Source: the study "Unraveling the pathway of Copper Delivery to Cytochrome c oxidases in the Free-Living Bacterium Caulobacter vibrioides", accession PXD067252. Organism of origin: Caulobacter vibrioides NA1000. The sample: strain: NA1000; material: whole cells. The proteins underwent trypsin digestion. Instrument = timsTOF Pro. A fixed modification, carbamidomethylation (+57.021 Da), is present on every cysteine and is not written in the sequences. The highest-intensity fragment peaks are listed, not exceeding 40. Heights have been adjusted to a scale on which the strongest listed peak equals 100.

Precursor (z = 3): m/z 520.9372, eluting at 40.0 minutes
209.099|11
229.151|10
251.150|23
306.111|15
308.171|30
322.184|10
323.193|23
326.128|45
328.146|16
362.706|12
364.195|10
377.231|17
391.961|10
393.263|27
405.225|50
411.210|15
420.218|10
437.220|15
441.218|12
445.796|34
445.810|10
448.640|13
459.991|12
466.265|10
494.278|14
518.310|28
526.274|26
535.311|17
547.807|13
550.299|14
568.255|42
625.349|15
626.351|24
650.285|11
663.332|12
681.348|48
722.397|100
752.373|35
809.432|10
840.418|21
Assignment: MGHIELASPVAHIW
Estimated confidence: 99%
Next best: none found
Chemical formula: C72H109N19O18S
Monoisotopic mass: 1559.7919 Da
Precursor error: -1.3 ppm
From protein: DNA-directed RNA polymerase subunit beta' (rpoC, Q9AAU1)
Residues: 103-116
Precursor neutral mass: 1559.790 Da
Termini: one end was not made by the enzyme
Residues whose order the peaks leave open: M1-H3, I4-E5, A11-W14
Ion assignments: 251.150: internal HI, 308.171: internal GHI, 326.128: b3, 405.225: y7(2+), 411.210: b8-H2O(2+), 518.310: internal PVAHI, 526.274: y4, 568.255: b5, 625.349: y5, 663.332: b6-H2O, 681.348: b6, 722.397: y6, 752.373: b7, 809.432: y7